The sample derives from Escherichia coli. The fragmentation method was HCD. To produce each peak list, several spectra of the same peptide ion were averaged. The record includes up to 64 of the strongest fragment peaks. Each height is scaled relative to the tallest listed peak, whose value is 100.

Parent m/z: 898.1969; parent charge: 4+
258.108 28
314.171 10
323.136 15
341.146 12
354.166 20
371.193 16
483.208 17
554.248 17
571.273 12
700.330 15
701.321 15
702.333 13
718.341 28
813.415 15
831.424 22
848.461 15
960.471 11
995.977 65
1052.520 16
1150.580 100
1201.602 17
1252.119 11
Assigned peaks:
848.461,y7
995.977,y17++
1052.520,y18++ +L
1150.580,y20++ +PV
258.108,b2 +QE
371.193,b3 +L
571.273,b5 +EA
718.341,b6 +F
831.424,b7 +I
960.471,b8 +E
354.166,b3-NH3
483.208,b4-NH3
554.248,b5-NH3
700.330,b6-H2O
701.321,b6-NH3
813.415,b7-H2O
314.171,internal LEA
702.333,b6-NH3 isotope
Call: QELEAFIEQTTPVLPASEEERDTQPTLSFQR
Reliability: 0.90
Could also be: -
PTMs: none
Chemical formula: C156H245N41O56
Intensity explained: 89%
Residues the ladder does not order: Q1-E2, E4-A5, Q9-T11, P12-V13, P15-Q24, P25-R31